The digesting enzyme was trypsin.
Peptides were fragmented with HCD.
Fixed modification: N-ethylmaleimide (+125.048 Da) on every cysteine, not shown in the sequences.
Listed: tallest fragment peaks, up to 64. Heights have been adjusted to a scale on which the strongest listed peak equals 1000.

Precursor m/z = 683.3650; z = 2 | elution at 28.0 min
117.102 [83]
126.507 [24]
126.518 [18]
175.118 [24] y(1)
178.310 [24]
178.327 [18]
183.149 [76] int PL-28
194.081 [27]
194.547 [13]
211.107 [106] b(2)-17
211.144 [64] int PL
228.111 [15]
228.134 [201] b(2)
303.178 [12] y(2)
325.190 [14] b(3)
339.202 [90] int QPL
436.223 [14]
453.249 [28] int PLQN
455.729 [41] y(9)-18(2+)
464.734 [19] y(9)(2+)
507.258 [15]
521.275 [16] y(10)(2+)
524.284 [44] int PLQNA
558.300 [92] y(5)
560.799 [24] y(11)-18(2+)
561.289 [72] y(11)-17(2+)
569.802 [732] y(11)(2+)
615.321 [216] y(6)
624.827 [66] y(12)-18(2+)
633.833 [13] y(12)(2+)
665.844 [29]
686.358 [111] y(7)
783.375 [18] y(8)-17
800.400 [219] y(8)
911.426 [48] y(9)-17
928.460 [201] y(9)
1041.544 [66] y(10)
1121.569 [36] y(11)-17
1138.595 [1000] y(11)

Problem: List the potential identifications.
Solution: VQPLQNAGPGTQR
P(correct): 0.99

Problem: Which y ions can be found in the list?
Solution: y1, y2, y5, y6, y7, y8, y9, y10, y11 and y12.

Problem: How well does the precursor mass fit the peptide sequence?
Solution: Expected m/z 683.3653; deviation -0.4 ppm.

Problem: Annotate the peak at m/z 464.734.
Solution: Assignment for m/z 464.734: y(9)(2+), i.e. the last 9 residues (QNAGPGTQR), charge 2+.